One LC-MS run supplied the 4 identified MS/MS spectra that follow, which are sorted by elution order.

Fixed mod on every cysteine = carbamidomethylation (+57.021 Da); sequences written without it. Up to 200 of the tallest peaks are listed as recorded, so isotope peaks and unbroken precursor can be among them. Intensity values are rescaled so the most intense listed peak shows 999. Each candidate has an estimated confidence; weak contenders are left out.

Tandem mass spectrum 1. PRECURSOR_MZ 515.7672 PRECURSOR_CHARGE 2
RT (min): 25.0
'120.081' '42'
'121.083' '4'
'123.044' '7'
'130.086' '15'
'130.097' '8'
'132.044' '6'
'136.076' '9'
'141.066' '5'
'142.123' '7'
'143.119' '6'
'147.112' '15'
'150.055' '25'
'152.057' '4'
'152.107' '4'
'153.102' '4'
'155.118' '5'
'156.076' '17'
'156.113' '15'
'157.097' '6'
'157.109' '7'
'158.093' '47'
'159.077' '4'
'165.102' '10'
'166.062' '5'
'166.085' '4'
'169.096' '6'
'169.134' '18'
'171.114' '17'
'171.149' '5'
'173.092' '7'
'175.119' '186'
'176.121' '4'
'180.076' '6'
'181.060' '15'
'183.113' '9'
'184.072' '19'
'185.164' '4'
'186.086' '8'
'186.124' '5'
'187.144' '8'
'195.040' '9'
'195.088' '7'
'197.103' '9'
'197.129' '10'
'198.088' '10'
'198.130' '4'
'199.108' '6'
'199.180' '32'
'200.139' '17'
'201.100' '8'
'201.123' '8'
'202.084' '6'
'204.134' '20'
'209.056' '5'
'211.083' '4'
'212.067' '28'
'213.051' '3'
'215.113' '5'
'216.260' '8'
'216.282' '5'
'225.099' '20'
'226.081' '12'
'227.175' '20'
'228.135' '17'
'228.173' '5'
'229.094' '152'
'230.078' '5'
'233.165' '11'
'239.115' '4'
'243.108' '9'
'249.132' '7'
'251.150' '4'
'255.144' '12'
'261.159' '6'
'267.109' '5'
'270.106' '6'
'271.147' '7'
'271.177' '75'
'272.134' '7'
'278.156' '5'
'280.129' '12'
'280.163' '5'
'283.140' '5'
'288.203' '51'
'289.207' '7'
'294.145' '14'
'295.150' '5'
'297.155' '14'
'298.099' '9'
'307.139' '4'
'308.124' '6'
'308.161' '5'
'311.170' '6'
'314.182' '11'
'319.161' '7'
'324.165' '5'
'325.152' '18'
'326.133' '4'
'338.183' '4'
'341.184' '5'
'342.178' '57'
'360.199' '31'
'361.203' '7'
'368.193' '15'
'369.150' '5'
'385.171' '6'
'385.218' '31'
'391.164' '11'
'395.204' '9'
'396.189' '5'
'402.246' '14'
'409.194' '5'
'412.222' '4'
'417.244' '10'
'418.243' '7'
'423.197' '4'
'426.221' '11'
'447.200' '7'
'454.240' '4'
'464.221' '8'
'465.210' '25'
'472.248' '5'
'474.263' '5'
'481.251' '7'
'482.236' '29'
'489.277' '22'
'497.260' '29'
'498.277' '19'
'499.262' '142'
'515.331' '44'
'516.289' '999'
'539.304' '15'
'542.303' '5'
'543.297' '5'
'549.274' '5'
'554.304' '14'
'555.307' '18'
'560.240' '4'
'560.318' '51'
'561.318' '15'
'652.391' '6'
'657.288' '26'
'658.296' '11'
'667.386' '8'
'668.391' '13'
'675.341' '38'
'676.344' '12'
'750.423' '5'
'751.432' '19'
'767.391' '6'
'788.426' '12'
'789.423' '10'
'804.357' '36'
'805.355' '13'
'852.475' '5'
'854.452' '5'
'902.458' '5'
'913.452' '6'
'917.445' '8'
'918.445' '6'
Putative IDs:
1) QNLDASNIR: confident
Explained intensity: 19%
Assigned peaks:
| m/z | ion |
|---|---|
| 157.109 | y1-H2O |
| 158.093 | y1-NH3 |
| 175.119 | y1 |
| 176.121 | y1 M+1 |
| 215.113 | a2 |
| 225.099 | b2-H2O |
| 226.081 | b2-NH3 |
| 243.108 | b2 |
| 271.177 | y2-NH3 |
| 288.203 | y2 |
| 289.207 | y2 M+1 |
| 338.183 | b3-H2O |
| 385.218 | y3-NH3 |
| 402.246 | y3 |
| 472.248 | y4-NH3 |
| 489.277 | y4 |
| 542.303 | y5-H2O |
| 560.318 | y5 |
| 561.318 | y5 M+1 |
| 675.341 | y6 |
| 676.344 | y6 M+1 |
| 788.426 | y7 |
| 789.423 | y7 M+1 |
Looks chimeric with: ILFCHGGAR, charge 2, m/z 515.77; its peaks: b2 227.175, y4 360.199, y5 497.260, y6 657.288, y7 804.357, y8 917.445

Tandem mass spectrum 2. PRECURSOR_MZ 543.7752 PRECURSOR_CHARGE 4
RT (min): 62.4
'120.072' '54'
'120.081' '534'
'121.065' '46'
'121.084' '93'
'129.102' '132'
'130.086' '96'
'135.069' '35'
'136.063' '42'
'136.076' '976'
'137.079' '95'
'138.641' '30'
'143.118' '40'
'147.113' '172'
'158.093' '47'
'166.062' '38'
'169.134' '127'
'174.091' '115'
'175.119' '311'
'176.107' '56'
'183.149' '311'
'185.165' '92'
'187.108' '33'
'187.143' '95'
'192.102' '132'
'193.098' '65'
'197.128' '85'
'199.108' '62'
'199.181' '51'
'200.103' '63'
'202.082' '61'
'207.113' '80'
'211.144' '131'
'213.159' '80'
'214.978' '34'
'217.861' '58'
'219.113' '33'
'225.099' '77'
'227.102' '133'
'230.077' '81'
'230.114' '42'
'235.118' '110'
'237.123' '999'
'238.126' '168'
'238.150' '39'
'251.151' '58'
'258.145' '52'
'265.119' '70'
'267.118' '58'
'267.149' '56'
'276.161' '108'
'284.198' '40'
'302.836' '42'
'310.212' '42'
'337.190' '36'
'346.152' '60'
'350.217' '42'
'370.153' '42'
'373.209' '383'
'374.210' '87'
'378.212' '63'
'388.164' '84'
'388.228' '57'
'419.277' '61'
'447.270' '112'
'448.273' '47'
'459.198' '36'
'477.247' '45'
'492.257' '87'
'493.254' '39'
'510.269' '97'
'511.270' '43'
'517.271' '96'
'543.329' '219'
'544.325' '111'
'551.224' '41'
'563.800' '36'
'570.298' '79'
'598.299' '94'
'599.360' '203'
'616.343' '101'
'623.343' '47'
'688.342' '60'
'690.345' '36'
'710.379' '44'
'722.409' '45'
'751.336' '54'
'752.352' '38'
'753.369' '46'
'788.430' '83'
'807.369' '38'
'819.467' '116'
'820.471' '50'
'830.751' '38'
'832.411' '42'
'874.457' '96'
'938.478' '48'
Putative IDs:
1) TYPLYSHYAQEPVIHPEK: fairly confident
Explained intensity: 44%
Assigned peaks:
| m/z | ion |
|---|---|
| 129.102 | y1-H2O |
| 130.086 | y1-NH3 |
| 136.076 | imm. Y |
| 137.079 | imm. Y M+1 |
| 147.113 | y1 |
| 187.108 | y3++ |
| 237.123 | a2 |
| 238.126 | a2 M+1 |
| 258.145 | y2-H2O |
| 265.119 | b2 |
| 310.212 | int. PVI |
| 350.217 | int. VIH |
| 370.153 | int. YSH-H2O |
| 373.209 | y3 |
| 374.210 | int. YPL |
| 388.164 | int. YSH |
| 447.270 | int. PVIH |
| 448.273 | int. PVIH M+1 |
| 459.198 | int. SHYA |
| 477.247 | int. IHPE |
| 492.257 | y4-H2O |
| 510.269 | y4 |
| 511.270 | y4 M+1 |
| 544.325 | int. PVIHP |
| 551.224 | int. YSHY |
| 598.299 | int. PLYSH |
| 819.467 | y7 |
| 820.471 | y7 M+1 |

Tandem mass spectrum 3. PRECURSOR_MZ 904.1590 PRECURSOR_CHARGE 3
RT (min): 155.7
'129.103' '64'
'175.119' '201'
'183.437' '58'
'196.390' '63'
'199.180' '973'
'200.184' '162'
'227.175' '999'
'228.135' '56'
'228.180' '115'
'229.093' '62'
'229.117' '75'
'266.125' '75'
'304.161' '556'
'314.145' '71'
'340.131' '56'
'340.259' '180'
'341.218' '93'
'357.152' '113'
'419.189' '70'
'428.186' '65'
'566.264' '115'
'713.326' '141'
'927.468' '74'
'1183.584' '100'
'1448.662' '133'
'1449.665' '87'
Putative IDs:
1) IILINNQALGLVHQQQTLFFDER: fairly confident
Explained intensity: 85%
Assigned peaks:
| m/z | ion |
|---|---|
| 175.119 | y1 |
| 199.180 | a2 |
| 200.184 | a2 M+1 |
| 227.175 | b2 |
| 228.135 | int. IN |
| 228.180 | b2 M+1 |
| 229.093 | int. NN |
| 266.125 | int. HQ |
| 304.161 | y2 |
| 314.145 | int. NQA |
| 340.259 | b3 |
| 341.218 | int. LIN |
| 357.152 | int. NNQ |
| 419.189 | y3 |
| 428.186 | int. NNQA |
| 713.326 | y5 |
| 1183.584 | y9 |

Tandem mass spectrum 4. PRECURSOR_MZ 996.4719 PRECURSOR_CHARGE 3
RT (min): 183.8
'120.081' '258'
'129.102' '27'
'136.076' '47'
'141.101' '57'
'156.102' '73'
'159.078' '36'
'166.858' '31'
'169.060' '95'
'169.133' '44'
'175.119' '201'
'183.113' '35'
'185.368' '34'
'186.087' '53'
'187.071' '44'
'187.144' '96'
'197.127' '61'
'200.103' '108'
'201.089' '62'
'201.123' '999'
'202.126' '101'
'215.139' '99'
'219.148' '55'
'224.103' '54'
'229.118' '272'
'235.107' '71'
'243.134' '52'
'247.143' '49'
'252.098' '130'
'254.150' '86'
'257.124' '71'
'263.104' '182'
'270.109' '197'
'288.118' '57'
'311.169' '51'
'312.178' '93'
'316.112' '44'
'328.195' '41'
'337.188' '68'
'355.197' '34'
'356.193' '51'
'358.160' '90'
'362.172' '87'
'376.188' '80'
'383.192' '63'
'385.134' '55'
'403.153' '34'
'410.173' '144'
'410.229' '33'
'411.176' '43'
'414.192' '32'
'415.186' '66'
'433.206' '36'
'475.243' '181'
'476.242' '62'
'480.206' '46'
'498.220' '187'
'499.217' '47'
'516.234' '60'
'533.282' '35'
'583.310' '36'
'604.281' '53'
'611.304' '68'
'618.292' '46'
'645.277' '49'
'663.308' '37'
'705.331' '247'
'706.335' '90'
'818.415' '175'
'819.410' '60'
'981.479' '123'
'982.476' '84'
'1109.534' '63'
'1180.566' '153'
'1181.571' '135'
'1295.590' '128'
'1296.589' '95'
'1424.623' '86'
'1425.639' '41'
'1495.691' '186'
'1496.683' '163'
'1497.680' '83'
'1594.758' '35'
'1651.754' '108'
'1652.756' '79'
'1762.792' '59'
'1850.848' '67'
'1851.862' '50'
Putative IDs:
1) DIEGTIFDFVAQGVAEDAQYITEYHR: confident
Explained intensity: 83%
Assigned peaks:
| m/z | ion |
|---|---|
| 120.081 | imm. F |
| 136.076 | imm. Y |
| 159.078 | int. GT |
| 169.060 | int. EG-H2O |
| 175.119 | y1 |
| 186.087 | int. QG |
| 187.071 | int. EG |
| 187.144 | int. TI-CO |
| 197.127 | int. TI-H2O |
| 200.103 | int. AQ |
| 201.089 | int. AE |
| 201.123 | a2 |
| 202.126 | a2 M+1 |
| 215.139 | int. TI |
| 219.148 | int. FV-CO |
| 229.118 | b2 |
| 235.107 | int. FD-CO |
| 243.134 | int. IE |
| 247.143 | int. FV |
| 257.124 | int. AQG |
| 263.104 | int. FD |
| 270.109 | int. EGT-H2O |
| 288.118 | int. EGT |
| 312.178 | y2 |
| 316.112 | int. AED |
| 356.193 | int. VAQG |
| 358.160 | b3 |
| 362.172 | int. DFV |
| 376.188 | int. IFD |
| 410.173 | int. FDF |
| 411.176 | int. FDF M+1 |
| 415.186 | b4 |
| 433.206 | int. DFVA |
| 475.243 | y3 |
| 476.242 | y3 M+1 |
| 498.220 | b5-H2O |
| 516.234 | b5 |
| 604.281 | y4 |
| 611.304 | b6-H2O |
| 705.331 | y5 |
| 706.335 | y5 M+1 |
| 818.415 | y6 |
| 981.479 | y7 |
| 982.476 | y7 M+1 |
| 1109.534 | y8 |
| 1180.566 | y9 |
| 1181.571 | y9 M+1 |
| 1295.590 | y10 |
| 1296.589 | y10 M+1 |
| 1424.623 | y11 |
| 1495.691 | y12 |
| 1496.683 | y12 M+1 |
| 1497.680 | y12 M+2 |
| 1594.758 | y13 |
| 1651.754 | y14 |
| 1652.756 | y14 M+1 |
| 1762.792 | y15-NH3 |
| 1850.848 | y16 |
| 1851.862 | y16 M+1 |

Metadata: The study's record names Candida albicans and Proteus mirabilis HI4320. Sample conditions: strain: HI4320; medium: KBM cell culture medium; treatment: none (unconditioned medium); time: 5 h. Digestion: trypsin. Run on Q Exactive HF.